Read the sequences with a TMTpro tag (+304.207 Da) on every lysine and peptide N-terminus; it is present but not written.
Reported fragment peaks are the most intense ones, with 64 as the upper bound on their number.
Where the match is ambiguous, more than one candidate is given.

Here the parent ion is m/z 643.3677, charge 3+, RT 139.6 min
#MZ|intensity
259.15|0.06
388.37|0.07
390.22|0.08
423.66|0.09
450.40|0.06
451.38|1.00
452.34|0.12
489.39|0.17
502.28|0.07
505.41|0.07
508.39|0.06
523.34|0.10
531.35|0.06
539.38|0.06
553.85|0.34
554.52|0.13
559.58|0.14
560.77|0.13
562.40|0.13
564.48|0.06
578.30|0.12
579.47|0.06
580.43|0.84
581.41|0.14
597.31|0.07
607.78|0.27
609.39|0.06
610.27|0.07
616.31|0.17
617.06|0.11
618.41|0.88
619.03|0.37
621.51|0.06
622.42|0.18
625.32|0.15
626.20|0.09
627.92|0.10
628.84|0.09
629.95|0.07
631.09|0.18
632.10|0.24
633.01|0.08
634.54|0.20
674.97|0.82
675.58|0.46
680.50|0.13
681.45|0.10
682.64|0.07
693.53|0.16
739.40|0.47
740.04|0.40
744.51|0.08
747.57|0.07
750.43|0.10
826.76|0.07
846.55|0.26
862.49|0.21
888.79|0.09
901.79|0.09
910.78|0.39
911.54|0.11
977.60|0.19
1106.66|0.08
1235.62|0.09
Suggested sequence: LLSEVMEELEK, near certain, 99%
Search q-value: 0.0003; Protein: Intraflagellar transport protein 57 homolog (IFT57, Q9NWB7); Position in protein: 345-355; Species: Homo sapiens; Measured neutral mass: 1927.081 Da; Residues the ladder does not order: L1-L2, S3-E4
Fragment matches: 451.38 y1; 618.41 b3 or b8++; 580.43 y2; 674.97 b9++; 739.40 b10++; 553.85 b7++; 846.55 b5; 977.60 b6; 489.39 b6++; 693.53 y3; 581.41 y2 iso1; 562.40 y2-H2O; 452.34 y1 iso1; 1235.62 b8; 423.66 b5++; 1106.66 b7; 747.57 b4; 531.35 b2; 609.39 b8-H2O++

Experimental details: The sample material stems from Homo sapiens. Proteolysis was carried out with trypsin. MS2 spectra: CID, acquired on Orbitrap Fusion Lumos. Fragments were measured at unit resolution, so match them within 0.5 m/z.